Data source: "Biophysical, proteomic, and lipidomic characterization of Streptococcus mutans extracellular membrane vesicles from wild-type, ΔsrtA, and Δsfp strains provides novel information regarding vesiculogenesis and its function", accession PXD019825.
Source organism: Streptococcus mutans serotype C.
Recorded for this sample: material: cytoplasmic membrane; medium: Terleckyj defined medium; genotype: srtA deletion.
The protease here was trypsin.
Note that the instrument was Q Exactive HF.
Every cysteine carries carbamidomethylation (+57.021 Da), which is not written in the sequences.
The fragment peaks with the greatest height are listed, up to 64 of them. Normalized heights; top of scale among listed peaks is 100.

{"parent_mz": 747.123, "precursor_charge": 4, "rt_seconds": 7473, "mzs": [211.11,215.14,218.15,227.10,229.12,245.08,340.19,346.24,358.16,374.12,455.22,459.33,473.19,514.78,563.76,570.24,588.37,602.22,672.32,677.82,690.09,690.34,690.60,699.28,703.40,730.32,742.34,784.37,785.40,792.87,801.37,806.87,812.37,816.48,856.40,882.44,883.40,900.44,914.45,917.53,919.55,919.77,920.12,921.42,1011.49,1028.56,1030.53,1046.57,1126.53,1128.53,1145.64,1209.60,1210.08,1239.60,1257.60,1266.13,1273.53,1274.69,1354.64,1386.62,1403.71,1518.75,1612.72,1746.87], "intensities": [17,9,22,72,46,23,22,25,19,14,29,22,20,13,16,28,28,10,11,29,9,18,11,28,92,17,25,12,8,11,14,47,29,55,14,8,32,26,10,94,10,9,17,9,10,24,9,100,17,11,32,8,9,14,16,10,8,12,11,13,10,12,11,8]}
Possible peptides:
1) EVPELDDELAKDIDEEVETLDELKAK, very strong, 99%
PTMs: none | Calculated mass: 2984.4601 Da | Share of listed intensity explained: 71% | Backbone bonds with an ion: 17 of 25 | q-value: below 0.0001 | Protein match: Trigger factor (tig, Q8CWZ6) | Organism: Streptococcus mutans | Order not fixed by the main ion series: E1-V2, P3-E4, D6-K11, A25-K26
Assigned peaks: {"y9": 1046.57, "y8": 917.53, "y6": 703.40, "internal PE": 227.10, "y7": 816.48, "b2": 229.12, "y10": 1145.64, "b4": 455.22, "b12(2+)": 677.82, "internal PELDD": 570.24, "y5": 588.37, "internal PELDDE": 699.28, "y3": 346.24, "y9-H2O": 1028.56, "internal DE": 245.08, "internal PEL": 340.19, "y2": 218.15, "y4": 459.33, "internal ELDD": 473.19, "internal ELD": 358.16, "y24(4+) M+1": 690.34, "b2-H2O": 211.11, "y22-NH3(2+)": 1257.60, "b11": 1239.60, "b15(2+)": 856.40, "internal DEE": 374.12, "y9-H2O(2+)": 514.78, "y13": 1518.75, "y11": 1274.69, "y24(4+) M+2": 690.60, "b12": 1354.64, "y22(2+)": 1266.13, "y12": 1403.71, "internal TL": 215.14, "y24(4+)": 690.09, "y21(2+)": 1209.60, "y15": 1746.87}